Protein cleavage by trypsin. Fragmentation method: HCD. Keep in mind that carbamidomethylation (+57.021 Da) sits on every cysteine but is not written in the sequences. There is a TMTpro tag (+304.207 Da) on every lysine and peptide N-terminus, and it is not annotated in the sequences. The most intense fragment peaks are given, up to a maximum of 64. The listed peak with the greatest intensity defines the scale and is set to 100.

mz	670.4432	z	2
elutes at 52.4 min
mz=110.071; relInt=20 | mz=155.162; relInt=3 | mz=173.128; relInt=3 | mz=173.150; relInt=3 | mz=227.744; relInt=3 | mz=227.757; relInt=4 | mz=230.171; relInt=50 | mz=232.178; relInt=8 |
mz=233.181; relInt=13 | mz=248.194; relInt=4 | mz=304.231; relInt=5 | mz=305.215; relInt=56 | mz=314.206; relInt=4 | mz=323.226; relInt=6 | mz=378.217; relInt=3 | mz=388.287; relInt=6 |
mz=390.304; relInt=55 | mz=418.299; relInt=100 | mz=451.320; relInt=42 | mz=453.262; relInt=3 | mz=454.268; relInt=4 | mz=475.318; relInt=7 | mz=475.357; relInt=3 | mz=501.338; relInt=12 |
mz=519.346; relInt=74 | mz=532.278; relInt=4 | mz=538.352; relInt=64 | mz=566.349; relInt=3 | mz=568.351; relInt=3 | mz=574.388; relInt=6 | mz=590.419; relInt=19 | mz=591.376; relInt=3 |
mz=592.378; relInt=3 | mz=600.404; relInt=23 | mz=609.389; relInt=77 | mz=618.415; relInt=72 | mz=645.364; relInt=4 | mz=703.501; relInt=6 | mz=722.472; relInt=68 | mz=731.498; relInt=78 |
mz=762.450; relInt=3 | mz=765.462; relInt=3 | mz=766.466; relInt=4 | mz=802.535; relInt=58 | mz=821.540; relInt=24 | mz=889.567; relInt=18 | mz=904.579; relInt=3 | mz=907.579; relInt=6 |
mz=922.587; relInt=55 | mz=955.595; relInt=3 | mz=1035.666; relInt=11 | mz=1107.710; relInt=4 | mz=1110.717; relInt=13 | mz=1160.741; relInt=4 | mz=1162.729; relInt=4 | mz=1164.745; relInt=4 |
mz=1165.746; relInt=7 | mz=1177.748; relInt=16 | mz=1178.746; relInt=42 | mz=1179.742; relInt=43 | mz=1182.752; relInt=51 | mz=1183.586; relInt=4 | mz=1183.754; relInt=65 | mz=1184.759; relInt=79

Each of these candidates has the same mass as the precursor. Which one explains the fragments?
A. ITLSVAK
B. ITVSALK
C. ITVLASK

C

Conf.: 0.99
Identified fragments:
305.215  tag ion
314.206  int. TVL
390.304  a1+
418.299  b1+
451.320  y1+
501.338  b2-H2O+
519.346  b2+
538.352  y2+
590.419  a3+
591.376  y3-H2O+
600.404  b3-H2O+
609.389  y3+
618.415  b3+
703.501  a4+
722.472  y4+
731.498  b4+
802.535  b5+
821.540  y5+
889.567  b6+
904.579  y6-H2O+
922.587  y6+